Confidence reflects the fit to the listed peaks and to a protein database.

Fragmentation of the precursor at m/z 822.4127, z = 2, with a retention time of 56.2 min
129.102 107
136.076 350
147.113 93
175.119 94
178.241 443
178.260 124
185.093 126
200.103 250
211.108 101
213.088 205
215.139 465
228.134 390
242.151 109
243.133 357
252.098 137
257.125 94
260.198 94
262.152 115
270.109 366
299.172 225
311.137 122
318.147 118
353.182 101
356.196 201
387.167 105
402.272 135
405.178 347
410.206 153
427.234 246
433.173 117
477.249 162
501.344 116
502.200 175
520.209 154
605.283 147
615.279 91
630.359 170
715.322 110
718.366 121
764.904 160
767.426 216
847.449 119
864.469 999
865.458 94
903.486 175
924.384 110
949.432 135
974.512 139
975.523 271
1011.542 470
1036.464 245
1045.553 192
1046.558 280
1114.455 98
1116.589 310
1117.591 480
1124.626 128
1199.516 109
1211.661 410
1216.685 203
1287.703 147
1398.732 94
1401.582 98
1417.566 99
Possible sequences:
* DPGYSIFPHNQQLK: 99%
Modified residues: none | Molecular formula: C75H110N20O22 | Theoretical neutral mass: 1642.8104 Da | Intensity explained: 42% | Cleavages seen: 11 of 13 | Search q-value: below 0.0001 | Protein's organism: Neomoorella thermoacetica
Ions assigned:
y1-H2O	129.102
imm. Y	136.076
y1	147.113
a2	185.093
b2	213.088
b3-H2O	252.098
y2	260.198
b3	270.109
PGY internal	318.147
a4	405.178
b4	433.173
b5-H2O	502.200
b5	520.209
PHNQQ internal	605.283
b6-H2O	615.279
y5	630.359
PHNQQL internal	718.366
y13++	764.904
y6	767.426
y7-NH3	847.449
y7	864.469
y8	1011.542
y9	1124.626
y10	1211.661
Probable co-eluting peptide: VQQAVAAAATDDVAALK (2+), giving b2 228.134, b3 356.196, y4 402.272, b4 427.234, y5 501.344, y9 903.486, y11 1045.553, y12 1116.589

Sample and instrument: Derived from Moorella thermoacetica ATCC 39073. Recorded for this sample: strain: ATCC 39073. The digesting enzyme was trypsin. Instrument: Orbitrap Fusion Lumos (fragmentation by HCD).